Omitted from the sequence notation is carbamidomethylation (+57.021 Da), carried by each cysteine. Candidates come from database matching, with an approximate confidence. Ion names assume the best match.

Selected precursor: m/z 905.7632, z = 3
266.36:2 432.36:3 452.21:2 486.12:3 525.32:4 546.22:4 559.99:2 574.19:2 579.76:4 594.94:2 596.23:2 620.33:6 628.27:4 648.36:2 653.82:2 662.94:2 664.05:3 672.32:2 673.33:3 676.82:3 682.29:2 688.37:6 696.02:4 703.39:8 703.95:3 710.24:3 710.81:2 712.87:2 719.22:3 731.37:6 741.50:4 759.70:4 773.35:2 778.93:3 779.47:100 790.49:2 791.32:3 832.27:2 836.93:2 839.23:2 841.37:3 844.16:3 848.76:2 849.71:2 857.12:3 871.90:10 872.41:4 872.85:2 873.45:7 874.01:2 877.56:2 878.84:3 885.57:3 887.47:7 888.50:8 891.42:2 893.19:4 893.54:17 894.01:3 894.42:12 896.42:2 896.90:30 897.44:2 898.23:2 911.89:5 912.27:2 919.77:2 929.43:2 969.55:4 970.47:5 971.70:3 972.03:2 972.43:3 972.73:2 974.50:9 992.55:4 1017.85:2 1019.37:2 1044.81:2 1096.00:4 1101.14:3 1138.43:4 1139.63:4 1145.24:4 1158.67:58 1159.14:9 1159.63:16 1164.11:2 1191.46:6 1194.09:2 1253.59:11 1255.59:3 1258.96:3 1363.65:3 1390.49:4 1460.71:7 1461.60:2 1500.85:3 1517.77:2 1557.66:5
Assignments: 779.47 = y(13)++, 1158.67 = b(12), 893.54 = b(9), 894.42 = y(7), 1460.71 = y(12), 1557.66 = y(13), 525.32 = b(5), 1096.00 = y(20)++, 1363.65 = y(11), 1194.09 = y(22)++, 1461.60 = y(12) iso1
Shortlist:
* KAEPVPEAAPPAPPPEQDPDSQYER (confidence 90%)
Mods: none | Calculated monoisotopic mass: 2714.2824 Da | Error: -5.4 ppm | Share of listed intensity explained: 39% | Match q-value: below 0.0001 | From protein: Dynein intermediate chain (AB1Y20_011866, A0AB34IHQ3) | Protein positions: 8-32 | Precursor neutral mass: 2714.268 Da

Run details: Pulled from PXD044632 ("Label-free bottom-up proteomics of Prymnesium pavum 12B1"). organism=Prymnesium parvum. Recorded for this sample: strain: 12B1; material: lyophilized cell pellet; extract: tryptic peptides (urea/SDS lysate). Cleaved with trypsin. For these measurements the instrument was Orbitrap Fusion and fragmentation was done by CID. The fragment scans are low resolution (about ±0.5 m/z).